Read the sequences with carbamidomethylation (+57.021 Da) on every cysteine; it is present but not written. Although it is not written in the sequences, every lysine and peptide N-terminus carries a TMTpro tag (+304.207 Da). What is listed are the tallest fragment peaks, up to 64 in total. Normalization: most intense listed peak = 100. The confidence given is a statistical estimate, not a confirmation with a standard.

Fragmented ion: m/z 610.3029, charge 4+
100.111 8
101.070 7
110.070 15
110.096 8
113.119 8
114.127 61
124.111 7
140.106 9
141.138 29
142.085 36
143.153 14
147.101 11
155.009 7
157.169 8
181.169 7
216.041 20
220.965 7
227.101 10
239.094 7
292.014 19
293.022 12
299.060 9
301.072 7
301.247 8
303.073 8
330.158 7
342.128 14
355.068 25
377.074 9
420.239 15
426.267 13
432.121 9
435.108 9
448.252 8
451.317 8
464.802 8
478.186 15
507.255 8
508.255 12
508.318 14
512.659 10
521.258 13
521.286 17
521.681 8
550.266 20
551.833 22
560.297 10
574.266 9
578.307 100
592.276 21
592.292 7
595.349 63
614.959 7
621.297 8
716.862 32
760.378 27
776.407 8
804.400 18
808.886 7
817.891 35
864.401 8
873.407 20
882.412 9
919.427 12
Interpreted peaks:
451.317 y1
464.802 y5^2+
508.318 y6^2+
551.833 y7^2+
595.349 y8^2+
716.862 y9^2+
760.378 y10^2+
507.255 y10^3+
817.891 y11^2+
882.412 y12^2+
420.239 b1
521.286 b2
578.307 b3
804.400 b5
919.427 b6
808.886 y11-H2O^2+
873.407 y12-H2O^2+
560.297 b3-H2O
776.407 a5
227.101 internal PE
342.128 internal PED
110.070 imm. H
216.041 imm. Y(ph)
Suggested sequence: DTGPEDSY(ph)SSSAIHRK, probability 99%
PTMs: phosphorylation on Y8 | Precursor mass error: +2.2 ppm | Source protein: FERM domain-containing protein 6 (FRMD6, Q96NE9) | Protein positions: 405-420 | Precursor neutral mass: 2437.182 Da | Order not shown by the fragments: A12-R15

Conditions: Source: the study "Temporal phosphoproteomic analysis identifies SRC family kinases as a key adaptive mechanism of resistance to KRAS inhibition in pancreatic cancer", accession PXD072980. Sample from Homo sapiens. Sample details: strain: Panc 04.03; material: pancreatic cancer cells. The protease used was trypsin. The peptide ions were fragmented by HCD; the mass spectrometer was Orbitrap Exploris 480.